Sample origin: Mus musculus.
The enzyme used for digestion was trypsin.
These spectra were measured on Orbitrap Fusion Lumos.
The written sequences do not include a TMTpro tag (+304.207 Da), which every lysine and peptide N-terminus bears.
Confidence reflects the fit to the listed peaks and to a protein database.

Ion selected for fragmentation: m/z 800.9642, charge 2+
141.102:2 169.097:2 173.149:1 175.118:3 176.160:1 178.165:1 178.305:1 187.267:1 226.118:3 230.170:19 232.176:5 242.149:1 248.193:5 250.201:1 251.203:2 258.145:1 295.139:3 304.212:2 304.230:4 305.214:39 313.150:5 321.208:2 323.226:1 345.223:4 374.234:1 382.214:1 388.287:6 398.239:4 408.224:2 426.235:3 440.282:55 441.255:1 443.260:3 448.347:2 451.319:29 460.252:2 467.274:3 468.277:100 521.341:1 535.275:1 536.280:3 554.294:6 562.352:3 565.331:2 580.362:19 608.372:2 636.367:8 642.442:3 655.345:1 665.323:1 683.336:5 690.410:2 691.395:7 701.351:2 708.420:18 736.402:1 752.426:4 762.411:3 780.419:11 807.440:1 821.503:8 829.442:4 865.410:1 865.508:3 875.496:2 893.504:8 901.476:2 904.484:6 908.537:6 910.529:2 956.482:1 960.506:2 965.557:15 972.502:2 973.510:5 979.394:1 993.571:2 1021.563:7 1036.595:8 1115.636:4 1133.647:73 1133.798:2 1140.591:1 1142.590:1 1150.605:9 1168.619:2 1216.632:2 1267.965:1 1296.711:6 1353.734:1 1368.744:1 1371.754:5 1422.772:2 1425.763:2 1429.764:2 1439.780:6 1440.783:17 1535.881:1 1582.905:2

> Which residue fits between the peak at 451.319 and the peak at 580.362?
Delta = 129.043; match: glutamate (E) (residue mass 129.043).

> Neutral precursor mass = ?
From (m/z − 1.00728) × 2 we get 1599.914 Da.

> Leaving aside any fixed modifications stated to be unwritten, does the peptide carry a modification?
No modifications to list.

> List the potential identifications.
YPAGSLQEK (firm, 99%)

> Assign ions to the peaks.
451.32 (y1) | 580.36 (y2) | 708.42 (y3) | 821.50 (y4) | 908.54 (y5) | 965.56 (y6) | 1036.60 (y7) | 1133.65 (y8) | 468.28 (b1) | 565.33 (b2) | 636.37 (b3) | 780.42 (b5) | 893.50 (b6) | 1021.56 (b7) | 1150.61 (b8) | 562.35 (y2-H2O) | 690.41 (y3-H2O) | 691.40 (y3-NH3) | 1115.64 (y8-H2O) | 762.41 (b5-H2O) | 875.50 (b6-H2O) | 440.28 (a1) | 608.37 (a3) | 752.43 (a5) | 865.51 (a6) | 993.57 (a7) | 141.10 (int(PA-CO)) | 169.10 (int(PA)) | 226.12 (int(PAG)) | 242.15 (int(LQ)) | 258.15 (int(GSL)) | 313.15 (int(PAGS)) | 426.24 (int(PAGSL)) | 554.29 (int(PAGSLQ)) | 305.21 (whole tag)

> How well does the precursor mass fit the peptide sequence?
Calculated m/z: 800.9632; error: +1.3 ppm.

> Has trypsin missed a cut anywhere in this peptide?
It has none.